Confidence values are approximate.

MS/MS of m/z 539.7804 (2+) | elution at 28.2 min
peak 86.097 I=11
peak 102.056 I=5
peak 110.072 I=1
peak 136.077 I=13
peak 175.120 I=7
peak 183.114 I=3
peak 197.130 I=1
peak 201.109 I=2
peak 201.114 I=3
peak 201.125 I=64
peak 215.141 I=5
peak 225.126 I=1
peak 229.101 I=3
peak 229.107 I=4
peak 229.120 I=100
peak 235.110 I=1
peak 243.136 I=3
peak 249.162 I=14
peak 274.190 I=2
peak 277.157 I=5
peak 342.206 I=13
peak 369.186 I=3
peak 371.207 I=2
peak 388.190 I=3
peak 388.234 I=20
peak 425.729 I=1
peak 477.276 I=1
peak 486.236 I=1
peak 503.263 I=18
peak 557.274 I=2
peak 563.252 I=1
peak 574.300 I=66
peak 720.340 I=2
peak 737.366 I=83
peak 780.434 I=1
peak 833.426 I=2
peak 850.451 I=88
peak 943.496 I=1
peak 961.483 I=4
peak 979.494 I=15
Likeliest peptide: VELYADNVR
Confidence in the match: 99%
Modified residues: none
Molecular formula: C47H75N13O16
Theoretical neutral mass: 1077.5455 Da
Error: +0.7 ppm
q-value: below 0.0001
Order not shown by the fragments: none
Interpreted peaks:
| m/z | ion |
|---|---|
| 229.12 | b2 |
| 850.45 | y7 |
| 737.37 | y6 |
| 574.30 | y5 |
| 201.13 | a2 |
| 388.23 | y3 |
| 503.26 | y4 |
| 979.49 | y8 |
| 249.16 | internal LY-28 |
| 136.08 | immonium Y |
| 342.21 | b3 |
| 86.10 | immonium L/I |
| 175.12 | y1 |
| 277.16 | internal LY |
| 102.06 | immonium E |
| 215.14 | internal EL-28 |
| 961.48 | y8-18 |
| 369.19 | y6(2+) |
| 243.14 | internal EL |
| 274.19 | y2 |
| 833.43 | y7-17 |
| 371.21 | y3-17 |
| 720.34 | y6-17 |
| 557.27 | y5-17 |
| 235.11 | internal YA |
| 425.73 | y7(2+) |
| 486.24 | y4-17 |
| 225.13 | internal EL-18 |

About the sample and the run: Species of origin: Prevotella intermedia ATCC 25611 = DSM 20706. Experimental condition: strain: ATCC 25611. Protease for the digest: trypsin. Instrument for these spectra: Orbitrap Fusion Lumos.